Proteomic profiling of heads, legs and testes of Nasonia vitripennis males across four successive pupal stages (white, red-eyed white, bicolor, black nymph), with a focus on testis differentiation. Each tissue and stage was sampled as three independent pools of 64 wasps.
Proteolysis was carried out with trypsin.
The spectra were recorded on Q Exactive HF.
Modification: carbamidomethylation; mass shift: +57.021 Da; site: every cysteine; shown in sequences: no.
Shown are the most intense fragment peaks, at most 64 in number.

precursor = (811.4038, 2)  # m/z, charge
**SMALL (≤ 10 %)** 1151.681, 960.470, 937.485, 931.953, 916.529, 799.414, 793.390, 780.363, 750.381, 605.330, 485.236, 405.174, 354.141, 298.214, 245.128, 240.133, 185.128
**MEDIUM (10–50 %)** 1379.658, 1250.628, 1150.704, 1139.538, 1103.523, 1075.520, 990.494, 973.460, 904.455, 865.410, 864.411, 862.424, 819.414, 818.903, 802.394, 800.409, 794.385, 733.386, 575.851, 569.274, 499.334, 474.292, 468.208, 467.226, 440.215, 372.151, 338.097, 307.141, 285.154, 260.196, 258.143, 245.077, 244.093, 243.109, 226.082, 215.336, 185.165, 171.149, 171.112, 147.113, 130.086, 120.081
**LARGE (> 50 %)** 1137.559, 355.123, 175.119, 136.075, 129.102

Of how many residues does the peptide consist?
A total of 13 residues.

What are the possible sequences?
QNEIFQEQMDVLK
ID confidence: very likely
Competing matches: none

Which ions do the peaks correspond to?
120.08	imm(F)
129.10	y1-18
130.09	y1-17
147.11	y1
226.08	b2-17
243.11	b2
244.09	internal NE
260.20	y2
354.14	b3-18
355.12	b3-17
372.15	b3
405.17	internal FQE
467.23	b4-18
468.21	b4-17
474.29	y4
485.24	b4
569.27	y9^2
605.33	y5
733.39	y6
802.39	parent-18^2
862.42	y7
973.46	y8-17
990.49	y8
1137.56	y9
1250.63	y10

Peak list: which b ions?
b2, b3 and b4.